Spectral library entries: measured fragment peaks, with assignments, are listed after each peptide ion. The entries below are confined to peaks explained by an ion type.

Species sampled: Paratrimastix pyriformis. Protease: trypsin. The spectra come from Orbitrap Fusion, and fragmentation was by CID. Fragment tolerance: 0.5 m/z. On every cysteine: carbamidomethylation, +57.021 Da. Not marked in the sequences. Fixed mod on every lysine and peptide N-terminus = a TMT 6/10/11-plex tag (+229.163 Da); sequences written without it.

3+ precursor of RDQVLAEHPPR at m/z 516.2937
175.10; 14 y(1),
193.85; 7 b(1)(2+),
251.21; 29 b(2)(2+),
253.69; 12 y(4)(2+),
315.30; 11 b(3)(2+),
364.65; 19 b(4)(2+),
369.24; 57 y(3),
370.20; 8 y(3) iso1,
421.34; 31 b(5)(2+),
457.02; 60 b(6)(2+),
473.26; 8 a(2),
484.32; 22 b(2)-NH3,
485.35; 8 b(2)-NH3 iso1,
501.38; 16 b(2),
506.28; 78 y(4),
510.47; 100 precursor-H2O(3+),
521.42; 16 b(7)(2+),
590.02; 73 b(8)(2+),
612.21; 6 b(3)-NH3,
635.15; 12 y(5),
638.40; 11 b(9)(2+),
686.83; 13 b(10)(2+),
706.37; 14 y(6),
711.34; 14 b(4)-NH3,
728.24; 8 b(4),
819.30; 6 y(7),
841.32; 6 b(5),
1041.66; 9 b(7),
1046.48; 12 y(9)
Certainty: 99%